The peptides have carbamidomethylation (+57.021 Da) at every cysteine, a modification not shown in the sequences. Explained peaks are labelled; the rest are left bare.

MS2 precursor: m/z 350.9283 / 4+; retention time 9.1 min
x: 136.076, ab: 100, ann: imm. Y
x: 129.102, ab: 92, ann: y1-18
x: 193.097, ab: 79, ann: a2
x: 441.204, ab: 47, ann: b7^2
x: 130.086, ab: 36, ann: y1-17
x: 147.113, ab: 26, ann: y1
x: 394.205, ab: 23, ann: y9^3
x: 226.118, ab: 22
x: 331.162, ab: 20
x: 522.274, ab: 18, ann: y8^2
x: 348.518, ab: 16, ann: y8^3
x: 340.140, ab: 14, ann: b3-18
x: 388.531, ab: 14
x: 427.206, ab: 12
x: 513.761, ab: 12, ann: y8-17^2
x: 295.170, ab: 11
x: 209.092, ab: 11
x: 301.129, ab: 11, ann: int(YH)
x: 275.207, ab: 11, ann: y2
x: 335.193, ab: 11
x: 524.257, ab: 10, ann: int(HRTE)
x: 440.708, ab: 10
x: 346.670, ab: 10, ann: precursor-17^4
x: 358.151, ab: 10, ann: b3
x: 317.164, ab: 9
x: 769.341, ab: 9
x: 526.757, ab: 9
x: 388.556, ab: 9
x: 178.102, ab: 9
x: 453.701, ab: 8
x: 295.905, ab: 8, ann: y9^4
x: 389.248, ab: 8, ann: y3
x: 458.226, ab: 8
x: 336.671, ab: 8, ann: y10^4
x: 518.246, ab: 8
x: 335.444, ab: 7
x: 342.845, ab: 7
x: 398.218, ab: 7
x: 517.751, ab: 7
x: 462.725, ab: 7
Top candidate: GYHHRTEMNKK
Confidence in the match: 99%
Precursor mass error: +4.4 ppm
Taxon: Trichoplusia ni
Order not fixed by the main ion series: H4-E7

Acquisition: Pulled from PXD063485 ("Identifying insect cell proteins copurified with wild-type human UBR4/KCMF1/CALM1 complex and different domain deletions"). The material is from Trichoplusia ni. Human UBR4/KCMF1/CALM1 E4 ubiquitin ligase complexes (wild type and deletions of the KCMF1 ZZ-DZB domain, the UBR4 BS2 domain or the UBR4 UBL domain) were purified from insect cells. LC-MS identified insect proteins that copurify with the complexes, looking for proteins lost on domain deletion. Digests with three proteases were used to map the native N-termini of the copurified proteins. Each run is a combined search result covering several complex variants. Sample conditions: strain: High Five cells; material: purified recombinant human UBR4/KCMF1/CALM1 complex with copurified insect proteins; extract: HisTrap affinity and size-exclusion purification. The protein sample was treated with trypsin for digestion. Instrument = Orbitrap Exploris 480; fragmentation = HCD.